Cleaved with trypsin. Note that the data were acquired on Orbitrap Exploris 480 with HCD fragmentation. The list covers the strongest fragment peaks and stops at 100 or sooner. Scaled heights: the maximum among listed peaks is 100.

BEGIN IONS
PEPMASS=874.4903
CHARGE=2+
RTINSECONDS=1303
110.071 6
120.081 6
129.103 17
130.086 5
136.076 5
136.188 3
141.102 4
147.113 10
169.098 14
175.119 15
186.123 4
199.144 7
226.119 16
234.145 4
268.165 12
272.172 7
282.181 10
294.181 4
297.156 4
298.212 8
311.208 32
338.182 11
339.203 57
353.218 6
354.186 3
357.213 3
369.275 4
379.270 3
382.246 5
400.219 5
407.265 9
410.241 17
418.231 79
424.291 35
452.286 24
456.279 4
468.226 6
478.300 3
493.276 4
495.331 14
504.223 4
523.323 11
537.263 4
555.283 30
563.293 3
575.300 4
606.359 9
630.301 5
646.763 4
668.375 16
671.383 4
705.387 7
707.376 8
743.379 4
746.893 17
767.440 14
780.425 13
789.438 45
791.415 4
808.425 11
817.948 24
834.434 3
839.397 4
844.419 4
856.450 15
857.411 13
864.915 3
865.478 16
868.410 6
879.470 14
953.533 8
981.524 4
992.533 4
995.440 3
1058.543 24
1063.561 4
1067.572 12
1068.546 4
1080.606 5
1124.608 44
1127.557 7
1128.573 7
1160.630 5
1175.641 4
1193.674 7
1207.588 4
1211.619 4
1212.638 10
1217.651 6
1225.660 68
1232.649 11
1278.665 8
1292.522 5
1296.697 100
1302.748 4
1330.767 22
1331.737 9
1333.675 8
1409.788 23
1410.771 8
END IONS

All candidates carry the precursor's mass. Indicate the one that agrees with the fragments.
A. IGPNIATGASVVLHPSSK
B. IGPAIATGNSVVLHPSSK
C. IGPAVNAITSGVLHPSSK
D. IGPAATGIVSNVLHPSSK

Candidate B. Match counts for b and y ions: 14 for A, 23 for B, 16 for C and 18 for D.

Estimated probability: 99%
Ion assignments: 110.07 imm(H), 129.10 y1-H2O, 130.09 y1-NH3, 141.10 internal-PA-CO, 147.11 y1, 169.10 internal-PA, 199.14 internal-VV, 226.12 internal-GPA, 234.15 y2, 268.17 b3, 282.18 internal-PAI, 311.21 a4, 339.20 b4, 353.22 internal-PAIA, 357.21 internal-AIAT, 400.22 y4-H2O, 418.23 y4, 424.29 a5, 452.29 b5, 495.33 a6, 523.32 b6, 555.28 y5, 606.36 b7-H2O, 668.38 y6, 705.39 y14++, 767.44 y7, 780.43 y16-H2O++, 789.44 y16++, 817.95 y17++, 865.48 parent-H2O++, 953.53 y9, 981.52 b11, 1063.56 b12-NH3, 1067.57 y10, 1080.61 b12, 1124.61 y11, 1193.67 b13, 1225.66 y12, 1278.67 y13-H2O, 1296.70 y13, 1302.75 a14, 1330.77 b14, 1409.79 y14, 1410.77 b15-NH3